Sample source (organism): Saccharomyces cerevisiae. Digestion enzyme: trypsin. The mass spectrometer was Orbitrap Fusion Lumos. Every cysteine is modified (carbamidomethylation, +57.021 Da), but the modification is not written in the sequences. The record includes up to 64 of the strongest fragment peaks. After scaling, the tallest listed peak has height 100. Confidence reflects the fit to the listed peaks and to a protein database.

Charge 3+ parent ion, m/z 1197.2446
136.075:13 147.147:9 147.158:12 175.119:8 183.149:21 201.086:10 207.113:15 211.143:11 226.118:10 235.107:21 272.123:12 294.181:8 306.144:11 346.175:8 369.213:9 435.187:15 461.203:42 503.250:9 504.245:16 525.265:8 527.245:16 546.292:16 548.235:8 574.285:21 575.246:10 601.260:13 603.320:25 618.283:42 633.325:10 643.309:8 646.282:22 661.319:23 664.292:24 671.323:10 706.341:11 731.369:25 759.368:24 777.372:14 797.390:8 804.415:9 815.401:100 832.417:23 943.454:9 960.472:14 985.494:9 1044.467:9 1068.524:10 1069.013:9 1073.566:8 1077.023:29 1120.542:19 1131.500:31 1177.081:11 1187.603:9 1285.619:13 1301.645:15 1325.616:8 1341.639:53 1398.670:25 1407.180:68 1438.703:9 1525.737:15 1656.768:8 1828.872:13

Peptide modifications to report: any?
No, there is none to report.

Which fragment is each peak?
y4 (504.245), y5 (618.283), y6 (731.369), y7 (832.417), y8 (960.472), y9 (1073.566), y10 (1187.603), y11 (1301.645), y12 (1438.703), y13 (1525.737), y14 (1656.768), y16 (1828.872), y19^2 (1077.023), y20^2 (1120.542), y21^2 (1177.081), y25^2 (1407.180), b2 (235.107), b3 (306.144), b4 (435.187), b7 (664.292), b8 (777.372), y5-17 (601.260), y8-17 (943.454), y25-17^2 (1398.670), b7-18 (646.282), b8-18 (759.368), a2 (207.113), int(IP-28) (183.149), int(AE) (201.086), int(IP) (211.143), int(PQ) (226.118), int(AEA) (272.123), int(PFT) (346.175), int(TGIP) (369.213), int(PFTD) (461.203), int(PFTDI) (574.285), int(PFTDIS) (661.319), imm Y (136.075)

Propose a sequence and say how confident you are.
{"AYAEATGIPFTDISPQVTAMSHNNLQTINNENK": 0.99}

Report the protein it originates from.
Suppressor protein MPT5 (MPT5, P39016), residues 594 to 626.

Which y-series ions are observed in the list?
y4, y5, y6, y7, y8, y9, y10, y11, y12, y13, y14, y16, y19, y20, y21 and y25.

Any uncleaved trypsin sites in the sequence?
No missed cleavages.